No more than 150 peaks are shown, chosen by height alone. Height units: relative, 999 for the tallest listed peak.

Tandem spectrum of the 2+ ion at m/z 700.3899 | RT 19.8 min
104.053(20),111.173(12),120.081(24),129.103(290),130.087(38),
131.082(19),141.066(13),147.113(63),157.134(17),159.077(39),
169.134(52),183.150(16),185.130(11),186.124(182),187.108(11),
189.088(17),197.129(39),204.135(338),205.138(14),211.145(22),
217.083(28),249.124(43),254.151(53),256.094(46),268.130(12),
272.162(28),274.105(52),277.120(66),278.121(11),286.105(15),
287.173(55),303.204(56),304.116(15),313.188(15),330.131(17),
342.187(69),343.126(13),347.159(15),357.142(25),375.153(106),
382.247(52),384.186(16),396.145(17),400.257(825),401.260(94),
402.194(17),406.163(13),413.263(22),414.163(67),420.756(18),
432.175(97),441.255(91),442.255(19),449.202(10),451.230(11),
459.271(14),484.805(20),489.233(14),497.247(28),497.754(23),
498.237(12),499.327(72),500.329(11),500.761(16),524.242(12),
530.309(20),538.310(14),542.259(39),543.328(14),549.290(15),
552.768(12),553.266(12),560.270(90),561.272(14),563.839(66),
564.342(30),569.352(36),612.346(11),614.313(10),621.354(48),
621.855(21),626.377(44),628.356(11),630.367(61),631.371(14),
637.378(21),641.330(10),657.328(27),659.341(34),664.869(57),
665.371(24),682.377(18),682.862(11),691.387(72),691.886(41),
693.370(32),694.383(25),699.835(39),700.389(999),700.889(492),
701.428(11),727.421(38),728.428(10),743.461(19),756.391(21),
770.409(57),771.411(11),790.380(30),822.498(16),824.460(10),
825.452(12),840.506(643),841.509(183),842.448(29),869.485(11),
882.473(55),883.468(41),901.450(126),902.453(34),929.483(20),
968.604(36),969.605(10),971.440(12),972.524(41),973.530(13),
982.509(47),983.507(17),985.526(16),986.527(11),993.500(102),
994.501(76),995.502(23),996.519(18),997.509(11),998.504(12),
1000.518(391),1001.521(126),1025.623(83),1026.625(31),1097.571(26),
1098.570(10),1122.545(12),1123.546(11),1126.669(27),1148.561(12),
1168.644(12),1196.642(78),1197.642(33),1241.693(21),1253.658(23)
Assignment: ASDTGKPIMVPVGK
P(correct): 0.99
Modified residues: none
Monoisotopic mass: 1398.7541 Da
Mass error: +8.0 ppm
Share of listed intensity explained: 84%
Bonds covered: 13 of 13
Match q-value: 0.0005
From protein: ATP synthase subunit beta (atpD, Q72E04)
Organism: Nitratidesulfovibrio vulgaris
Residues the ladder does not order: none
Peak labels: imm M 104.05, y1-H2O 129.10, y1-NH3 130.09, a2 131.08, b2-H2O 141.07, y1 147.11, b2 159.08, int. VP-CO 169.13, int. PI-CO 183.15, y2-H2O 186.12, y2-NH3 187.11, int. DT-CO 189.09, int. VP 197.13, y2 204.14, y2 isotope 205.14, int. PI 211.15, int. DT 217.08, int. PVG 254.15, b3-H2O 256.09, b3 274.11, int. SDT-H2O 286.11, int. TGK 287.17, y3 303.20, int. SDT 304.12, int. PIM 342.19, a4 347.16, b4-H2O 357.14, b4 375.15, y4-H2O 382.25, y4 400.26, y4 isotope 401.26, b5-H2O 414.16, y8++ 420.76, b5 432.18, int. PIMV 441.26, int. PIMV isotope 442.26, b9++ 451.23, y9++ 484.81, y5 499.33, y5 isotope 500.33, b10++ 500.76, int. PIMVP 538.31, b6-H2O 542.26, b11++ 549.29, b6 560.27, b6 isotope 561.27, y11++ 563.84, y11++ isotope 564.34, y12-H2O++ 612.35, y12++ 621.35, y12++ isotope 621.86, y6 630.37, y6 isotope 631.37, int. PIMVPV 637.38, b7 657.33, y13++ 664.87, y13++ isotope 665.37, p-H2O++ 691.39, p-H2O++ isotope 691.89, p++ 700.39, p++ isotope 700.89, b8 770.41, b8 isotope 771.41, y8 840.51, y8 isotope 841.51, b9 901.45, b9 isotope 902.45, y9 968.60, y9 isotope 969.61, a10 972.52, a10 isotope 973.53, b10-H2O 982.51, b10-H2O isotope 983.51, b10 1000.52, b10 isotope 1001.52, y10 1025.62, y10 isotope 1026.63, b11 1097.57, b11 isotope 1098.57, y11 1126.67, a12 1168.64, b12 1196.64, b12 isotope 1197.64, y12 1241.69, b13 1253.66

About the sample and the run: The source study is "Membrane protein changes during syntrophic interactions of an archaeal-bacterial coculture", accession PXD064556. Species listed for the study: Nitratidesulfovibrio vulgaris str. Hildenborough and Methanococcus maripaludis S2. Proteins were subjected to digestion with trypsin. Tandem mass spectra were obtained on Orbitrap Exploris 480 by means of HCD fragmentation.